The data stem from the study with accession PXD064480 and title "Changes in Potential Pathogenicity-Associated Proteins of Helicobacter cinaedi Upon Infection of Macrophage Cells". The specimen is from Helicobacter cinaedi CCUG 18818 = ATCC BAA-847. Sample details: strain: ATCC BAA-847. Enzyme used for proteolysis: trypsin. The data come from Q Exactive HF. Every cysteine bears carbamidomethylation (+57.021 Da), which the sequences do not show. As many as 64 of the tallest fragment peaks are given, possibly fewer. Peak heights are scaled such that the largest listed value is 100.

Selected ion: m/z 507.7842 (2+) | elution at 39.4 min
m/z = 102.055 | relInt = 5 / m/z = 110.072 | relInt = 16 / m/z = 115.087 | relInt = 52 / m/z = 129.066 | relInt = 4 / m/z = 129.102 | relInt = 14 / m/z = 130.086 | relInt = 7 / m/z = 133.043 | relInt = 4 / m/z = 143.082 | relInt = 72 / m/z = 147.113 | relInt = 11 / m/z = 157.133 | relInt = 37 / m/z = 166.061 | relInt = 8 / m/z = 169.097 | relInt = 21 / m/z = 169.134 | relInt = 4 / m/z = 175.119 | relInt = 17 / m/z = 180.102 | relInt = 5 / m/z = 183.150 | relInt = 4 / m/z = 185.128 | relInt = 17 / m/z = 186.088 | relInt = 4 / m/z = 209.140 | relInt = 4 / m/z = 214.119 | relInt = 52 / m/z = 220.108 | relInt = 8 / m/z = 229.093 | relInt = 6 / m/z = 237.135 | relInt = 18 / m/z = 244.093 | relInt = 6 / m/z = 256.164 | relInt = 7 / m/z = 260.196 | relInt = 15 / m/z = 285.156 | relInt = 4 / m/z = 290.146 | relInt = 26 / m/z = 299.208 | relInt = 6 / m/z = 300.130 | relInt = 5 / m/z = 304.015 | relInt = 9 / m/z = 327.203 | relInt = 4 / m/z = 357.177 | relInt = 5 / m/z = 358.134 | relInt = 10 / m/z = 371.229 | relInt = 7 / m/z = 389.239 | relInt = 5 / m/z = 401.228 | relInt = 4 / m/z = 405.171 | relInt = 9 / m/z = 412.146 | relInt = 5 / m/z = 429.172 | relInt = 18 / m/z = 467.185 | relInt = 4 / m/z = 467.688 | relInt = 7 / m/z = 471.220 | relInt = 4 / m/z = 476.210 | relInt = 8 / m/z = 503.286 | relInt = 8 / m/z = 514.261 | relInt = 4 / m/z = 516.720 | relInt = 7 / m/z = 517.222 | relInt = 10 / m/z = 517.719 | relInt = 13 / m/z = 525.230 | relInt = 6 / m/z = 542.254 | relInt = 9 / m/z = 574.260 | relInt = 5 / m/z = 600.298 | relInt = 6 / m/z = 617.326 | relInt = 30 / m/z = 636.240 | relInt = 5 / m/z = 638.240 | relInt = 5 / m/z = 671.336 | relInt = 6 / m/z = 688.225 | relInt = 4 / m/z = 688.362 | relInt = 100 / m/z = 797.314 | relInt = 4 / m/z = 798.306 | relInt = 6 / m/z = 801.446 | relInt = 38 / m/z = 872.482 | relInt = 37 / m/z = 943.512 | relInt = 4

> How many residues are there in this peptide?
10 amino acid residues.

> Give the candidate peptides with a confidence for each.
AAALANNELK
Probability correct: 99%
Other possibilities: none found

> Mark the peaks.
{"y1": 147.113, "y2": 260.196, "y3": 389.239, "y4": 503.286, "y5": 617.326, "y6": 688.362, "y7": 801.446, "y7^2": 401.228, "y8": 872.482, "y9": 943.512, "b2": 143.082, "b3": 214.119, "b4": 327.203, "y1-H2O": 129.102, "y1-NH3": 130.086, "y3-H2O": 371.229, "y5-NH3": 600.298, "y6-NH3": 671.336, "a2": 115.087, "a4": 299.208, "AL-CO internal": 157.133, "AL internal": 185.128, "AN internal": 186.088, "NN internal": 229.093, "NE internal": 244.093, "AAL internal": 256.164, "ANN internal": 300.130, "NEL internal": 357.177, "NNE internal": 358.134, "ANNE internal": 429.172, "NNEL internal": 471.220, "immonium E": 102.055}